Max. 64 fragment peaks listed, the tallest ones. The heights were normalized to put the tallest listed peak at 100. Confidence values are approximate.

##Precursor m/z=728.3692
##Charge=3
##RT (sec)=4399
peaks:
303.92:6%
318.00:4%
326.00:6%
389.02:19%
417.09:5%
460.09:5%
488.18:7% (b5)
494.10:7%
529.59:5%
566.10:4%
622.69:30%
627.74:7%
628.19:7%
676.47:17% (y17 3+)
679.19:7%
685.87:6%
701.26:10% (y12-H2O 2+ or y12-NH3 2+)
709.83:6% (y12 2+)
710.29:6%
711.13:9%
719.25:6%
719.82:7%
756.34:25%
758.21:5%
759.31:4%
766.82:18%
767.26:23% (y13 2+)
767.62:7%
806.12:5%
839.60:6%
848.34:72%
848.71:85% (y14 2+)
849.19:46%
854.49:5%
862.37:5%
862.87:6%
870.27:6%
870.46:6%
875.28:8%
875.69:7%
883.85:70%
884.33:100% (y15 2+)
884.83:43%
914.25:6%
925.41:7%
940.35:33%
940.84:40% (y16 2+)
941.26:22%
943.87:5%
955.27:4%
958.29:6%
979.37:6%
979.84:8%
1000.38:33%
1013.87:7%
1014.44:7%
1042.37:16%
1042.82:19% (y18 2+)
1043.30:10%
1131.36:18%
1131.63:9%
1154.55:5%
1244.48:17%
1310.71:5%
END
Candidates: {"VGFLAYNTQMAPFDKPEVR": 0.99}
Mods: none; Formula: C100H151N25O28S; Error: -1.1 ppm; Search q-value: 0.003; Precursor neutral mass: 2182.086 Da; Specificity: one end was not made by the enzyme

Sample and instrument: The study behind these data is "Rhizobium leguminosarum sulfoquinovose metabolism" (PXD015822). The sample originates from Rhizobium cf. leguminosarum. The sample: material: whole cell lysate; treatment: sulfoquinovose. Enzyme: trypsin. Fragmentation was carried out by CID, with LTQ Orbitrap Elite as the instrument. MS2 resolution: low (0.5 m/z tolerance).